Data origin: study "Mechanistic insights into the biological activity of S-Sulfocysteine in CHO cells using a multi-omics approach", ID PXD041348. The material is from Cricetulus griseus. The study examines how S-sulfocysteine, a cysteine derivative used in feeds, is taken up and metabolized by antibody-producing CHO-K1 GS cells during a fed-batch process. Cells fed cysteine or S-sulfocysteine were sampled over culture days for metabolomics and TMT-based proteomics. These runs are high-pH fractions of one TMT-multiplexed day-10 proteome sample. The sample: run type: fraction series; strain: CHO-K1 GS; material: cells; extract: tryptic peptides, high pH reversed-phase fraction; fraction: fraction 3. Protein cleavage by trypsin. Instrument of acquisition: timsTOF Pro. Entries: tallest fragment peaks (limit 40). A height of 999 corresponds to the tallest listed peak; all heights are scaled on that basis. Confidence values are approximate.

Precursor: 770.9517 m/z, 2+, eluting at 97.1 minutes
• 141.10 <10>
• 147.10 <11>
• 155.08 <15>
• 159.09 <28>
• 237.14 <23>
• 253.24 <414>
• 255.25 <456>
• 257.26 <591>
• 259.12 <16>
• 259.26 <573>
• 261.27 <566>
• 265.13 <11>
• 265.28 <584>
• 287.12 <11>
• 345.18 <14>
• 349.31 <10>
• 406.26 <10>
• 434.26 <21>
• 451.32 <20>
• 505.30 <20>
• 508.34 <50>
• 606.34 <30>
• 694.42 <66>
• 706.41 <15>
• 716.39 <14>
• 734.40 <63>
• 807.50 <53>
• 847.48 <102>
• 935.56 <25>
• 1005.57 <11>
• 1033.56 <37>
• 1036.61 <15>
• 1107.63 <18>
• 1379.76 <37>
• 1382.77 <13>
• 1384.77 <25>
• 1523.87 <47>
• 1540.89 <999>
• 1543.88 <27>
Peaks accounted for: y1 at 451.32, y2 at 508.34, y3 at 694.42, y4 at 807.50, y5 at 935.56, y6 at 1036.61, b1 at 434.26, b2 at 505.30, b3 at 606.34, b4 at 734.40, b5 at 847.48, b6 at 1033.56, b4-H2O at 716.39, a1 at 406.26, a4 at 706.41, a6 at 1005.57, precursor at 1540.89, imm W at 159.09
Potential peptides:
1. [TMTpro]-EATQLWGK[TMTpro] [90%]
Modified residues: a TMTpro tag on the N-terminus and a TMTpro tag on K8
Formula: C58[13C]14H115N13[15N]4O19
Theoretical neutral mass: 1539.8906 Da
Precursor mass error: -1.2 ppm
Matched intensity: 31%
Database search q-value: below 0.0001
Source protein: Carboxypeptidase (Scpep1, G3H1D5)
Protein's organism: Cricetulus griseus